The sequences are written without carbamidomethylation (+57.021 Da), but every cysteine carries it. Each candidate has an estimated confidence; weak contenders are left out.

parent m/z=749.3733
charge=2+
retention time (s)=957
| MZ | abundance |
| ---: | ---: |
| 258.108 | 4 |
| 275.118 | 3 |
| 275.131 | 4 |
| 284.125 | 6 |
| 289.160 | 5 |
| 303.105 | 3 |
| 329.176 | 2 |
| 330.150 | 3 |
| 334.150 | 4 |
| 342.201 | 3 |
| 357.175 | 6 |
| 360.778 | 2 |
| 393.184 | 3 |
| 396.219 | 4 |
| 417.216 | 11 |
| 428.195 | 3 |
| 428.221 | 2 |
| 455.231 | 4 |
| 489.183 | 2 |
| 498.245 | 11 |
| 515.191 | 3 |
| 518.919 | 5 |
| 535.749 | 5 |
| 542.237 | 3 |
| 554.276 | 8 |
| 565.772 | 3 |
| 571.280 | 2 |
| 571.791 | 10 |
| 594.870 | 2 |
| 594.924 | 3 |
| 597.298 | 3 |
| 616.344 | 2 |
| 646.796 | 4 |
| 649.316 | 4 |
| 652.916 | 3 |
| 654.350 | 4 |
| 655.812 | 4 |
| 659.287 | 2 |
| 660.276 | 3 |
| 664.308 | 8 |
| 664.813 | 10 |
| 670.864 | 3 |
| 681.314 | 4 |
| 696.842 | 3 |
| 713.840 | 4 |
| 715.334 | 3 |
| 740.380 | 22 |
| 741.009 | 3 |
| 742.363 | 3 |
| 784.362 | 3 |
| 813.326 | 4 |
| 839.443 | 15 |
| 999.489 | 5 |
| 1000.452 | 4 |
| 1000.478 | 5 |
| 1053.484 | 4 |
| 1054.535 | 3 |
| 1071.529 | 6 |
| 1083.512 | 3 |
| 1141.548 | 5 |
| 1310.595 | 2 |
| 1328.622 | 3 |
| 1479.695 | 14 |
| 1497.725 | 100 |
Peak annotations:
1497.73: p
740.38: y7
839.44: y8
417.22: y4
664.81: y13(2+) iso1
554.28: y5
664.31: y13(2+)
357.18: b4
289.16: y2
1141.55: y11
999.49: y9
713.84: y14(2+)
1053.48: y10-NH3
258.11: internal-GEA
655.81: y13-NH3(2+)
428.22: b5
1310.60: y13-NH3
571.28: y11(2+)
659.29: b7
Candidates, best first:
1. AVGEAACVSVHGANR (high)
PTMs: only the fixed ones | Molecular formula: C60H100N22O21S | Explained intensity: 55% | Bonds covered: 10 of 14 | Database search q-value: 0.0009 | From protein: Succinate dehydrogenase flavoprotein subunit (CCNA_03642, A0A0H3CCQ9) | Species: Caulobacter vibrioides | Neutral mass: 1496.732 Da

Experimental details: organism=Caulobacter vibrioides NA1000. Experimental condition: strain: NA1000; medium: PYE. Enzyme: trypsin. Acquisition was done on timsTOF Pro.